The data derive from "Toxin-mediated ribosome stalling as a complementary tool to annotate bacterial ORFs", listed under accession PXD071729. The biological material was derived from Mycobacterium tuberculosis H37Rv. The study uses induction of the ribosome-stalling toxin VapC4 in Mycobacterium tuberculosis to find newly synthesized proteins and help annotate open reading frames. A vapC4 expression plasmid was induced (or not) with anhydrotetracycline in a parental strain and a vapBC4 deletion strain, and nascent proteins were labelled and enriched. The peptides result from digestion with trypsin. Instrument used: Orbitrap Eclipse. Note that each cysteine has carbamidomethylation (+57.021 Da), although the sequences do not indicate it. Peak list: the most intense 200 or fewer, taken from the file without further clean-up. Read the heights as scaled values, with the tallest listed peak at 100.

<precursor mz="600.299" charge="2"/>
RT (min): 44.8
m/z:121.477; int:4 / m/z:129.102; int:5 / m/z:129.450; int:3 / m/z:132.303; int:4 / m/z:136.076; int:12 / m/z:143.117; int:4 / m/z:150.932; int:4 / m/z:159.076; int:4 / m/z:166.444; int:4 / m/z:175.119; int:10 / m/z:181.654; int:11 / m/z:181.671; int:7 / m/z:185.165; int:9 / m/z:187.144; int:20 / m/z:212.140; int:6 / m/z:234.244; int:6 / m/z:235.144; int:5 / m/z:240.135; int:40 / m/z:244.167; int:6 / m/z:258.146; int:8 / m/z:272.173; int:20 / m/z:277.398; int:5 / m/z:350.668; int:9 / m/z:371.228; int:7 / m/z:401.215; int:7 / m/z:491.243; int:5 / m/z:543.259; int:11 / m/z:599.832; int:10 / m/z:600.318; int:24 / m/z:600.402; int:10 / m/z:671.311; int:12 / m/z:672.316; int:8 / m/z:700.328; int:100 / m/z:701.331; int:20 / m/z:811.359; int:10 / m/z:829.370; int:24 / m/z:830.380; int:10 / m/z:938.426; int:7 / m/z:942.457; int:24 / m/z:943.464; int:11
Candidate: GTVLEPSDEPR 0.99
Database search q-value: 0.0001
Source protein: KsdD-like steroid dehydrogenase Rv0785 (Rv0785, P71838)
Protein positions: 204-214
Protein's organism: Mycobacterium tuberculosis
Neutral mass: 1198.583 Da
Ion assignments: 700.328 -> y6 | 240.135 -> b3-H2O | 829.370 -> y7 | 942.457 -> y8 | 272.173 -> y2 | 701.331 -> y6 isotope | 943.464 -> y8 isotope | 811.359 -> y7-H2O | 175.119 -> y1 | 830.380 -> y7 isotope | 350.668 -> y6^2 | 258.146 -> b3 | 371.228 -> b4 | 401.215 -> y3 | 159.076 -> b2